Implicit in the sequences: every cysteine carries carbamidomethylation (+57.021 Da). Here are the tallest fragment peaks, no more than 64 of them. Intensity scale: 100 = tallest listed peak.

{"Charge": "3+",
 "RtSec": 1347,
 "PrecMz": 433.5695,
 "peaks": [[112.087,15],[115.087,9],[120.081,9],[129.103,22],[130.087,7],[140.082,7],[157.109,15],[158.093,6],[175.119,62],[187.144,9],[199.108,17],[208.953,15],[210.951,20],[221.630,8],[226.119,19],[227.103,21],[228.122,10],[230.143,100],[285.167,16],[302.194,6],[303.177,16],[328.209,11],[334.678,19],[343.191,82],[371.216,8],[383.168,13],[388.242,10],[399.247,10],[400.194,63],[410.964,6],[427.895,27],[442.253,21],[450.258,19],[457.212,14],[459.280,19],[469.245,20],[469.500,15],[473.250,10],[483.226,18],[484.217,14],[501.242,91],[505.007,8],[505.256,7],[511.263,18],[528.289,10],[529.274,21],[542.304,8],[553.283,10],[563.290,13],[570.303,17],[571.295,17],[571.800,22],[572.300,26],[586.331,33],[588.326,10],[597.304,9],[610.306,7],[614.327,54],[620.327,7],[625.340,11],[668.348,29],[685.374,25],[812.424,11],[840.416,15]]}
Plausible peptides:
- RQDTLPEAGRR (very strong, 99%)
PTMs: none | Molecular formula: C52H91N21O18 | Calculated mass: 1297.6851 Da | Mass error: +1.2 ppm | Intensity explained: 73% | Protein's organism: Homo sapiens | Observed mass: 1297.687 Da
Fragment matches: 230.143 [y4(2+)] | 501.242 [b4] | 343.191 [y6(2+)] | 400.194 [b3] | 175.119 [y1] | 614.327 [b5] | 586.331 [a5] | 668.348 [y6-17] | 427.895 [prec-17(3+)] | 572.300 [y10(2+) isotope] | 685.374 [y6] | 571.800 [y10(2+)] | 227.103 [internal PE] | 442.253 [y4-17] | 459.280 [y4] | 334.678 [y6-17(2+)] | 450.258 [y8(2+)] | 511.263 [internal PEAGR] | 571.295 [y5-17] | 199.108 [internal PE-28] | 285.167 [b2] | 112.087 [immonium R-17] | 840.416 [b7] | 157.109 [y1-18] | 484.217 [b4-17] | 383.168 [b3-17] | 563.290 [y10-17(2+)] | 812.424 [a7] | 388.242 [y3] | 473.250 [a4] | 588.326 [y5] | 597.304 [b5-17] | 371.216 [y3-17] | 221.630 [y4-17(2+)] | 158.093 [y1-17]

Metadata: Derived from Homo sapiens. The digestion used trypsin. For these spectra the fragmentation method was HCD.